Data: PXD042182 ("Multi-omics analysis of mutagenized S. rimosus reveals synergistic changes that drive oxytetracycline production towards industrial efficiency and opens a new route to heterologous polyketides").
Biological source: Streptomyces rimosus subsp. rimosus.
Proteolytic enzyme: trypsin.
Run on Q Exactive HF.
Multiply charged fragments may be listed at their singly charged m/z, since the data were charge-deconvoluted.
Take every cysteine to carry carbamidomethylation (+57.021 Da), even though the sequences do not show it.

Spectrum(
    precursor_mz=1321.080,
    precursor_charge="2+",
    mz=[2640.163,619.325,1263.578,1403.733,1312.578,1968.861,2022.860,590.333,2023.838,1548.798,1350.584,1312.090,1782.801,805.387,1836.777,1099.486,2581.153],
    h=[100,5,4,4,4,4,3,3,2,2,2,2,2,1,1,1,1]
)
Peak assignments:
619.325  y5
805.387  y7 +AD
1350.584  y12
1782.801  y15 +RFE
1968.861  y17 +GE
1263.578  y22^2
1836.777  b16
2022.860  b18 +AD
1312.090  precursor-H2O^2
1312.578  precursor-NH3^2
Suggested sequence: DLSEVEGERFEASEEEADMELAR
Reliability: 90%
Other contenders: none found
Chemical formula: C108H169N29O46S
Explained intensity: 19%
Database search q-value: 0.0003
Protein's organism: Streptomyces rimosus
Precursor neutral mass: 2640.145 Da
Stretches of unproven order: L2-E6, G7-E8, R9-E11, A12-E16, A17-D18, M19-R23